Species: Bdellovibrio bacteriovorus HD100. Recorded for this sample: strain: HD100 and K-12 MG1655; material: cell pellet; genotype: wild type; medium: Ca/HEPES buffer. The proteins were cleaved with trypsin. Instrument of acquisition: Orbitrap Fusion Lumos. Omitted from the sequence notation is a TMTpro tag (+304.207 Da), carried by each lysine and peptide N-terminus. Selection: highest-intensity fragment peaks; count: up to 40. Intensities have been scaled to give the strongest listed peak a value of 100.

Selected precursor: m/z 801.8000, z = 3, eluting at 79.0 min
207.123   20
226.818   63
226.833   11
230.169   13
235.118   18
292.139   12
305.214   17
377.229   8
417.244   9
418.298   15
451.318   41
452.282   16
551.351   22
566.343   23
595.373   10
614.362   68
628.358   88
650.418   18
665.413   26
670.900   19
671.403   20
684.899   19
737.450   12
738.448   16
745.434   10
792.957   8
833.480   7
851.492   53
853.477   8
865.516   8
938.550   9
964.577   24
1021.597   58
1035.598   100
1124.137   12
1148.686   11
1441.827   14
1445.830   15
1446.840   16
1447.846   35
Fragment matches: 451.318 y1, 566.343 y2, 665.413 y3, 938.550 y6, 1035.598 y7, 1148.686 y8, 452.282 b1, 551.351 b2, 650.418 b3, 737.450 b4, 851.492 b5, 964.577 b6, 1021.597 b7, 628.358 b9 2+, 684.899 b10 2+, 833.480 b5-H2O, 1447.846 b11-H2O, 207.123 internal-PH-CO, 235.118 internal-PH, 292.139 internal-GPH, 305.214 whole tag
Suggested sequence: FVVSNIGPHLPSSVVDK (confident)
PTMs: only the fixed ones | Calculated mass: 2402.3819 Da | Share of listed intensity explained: 65% | From protein: histidine kinase (asgA, Q6MI65) | Taxon: Bdellovibrio bacteriovorus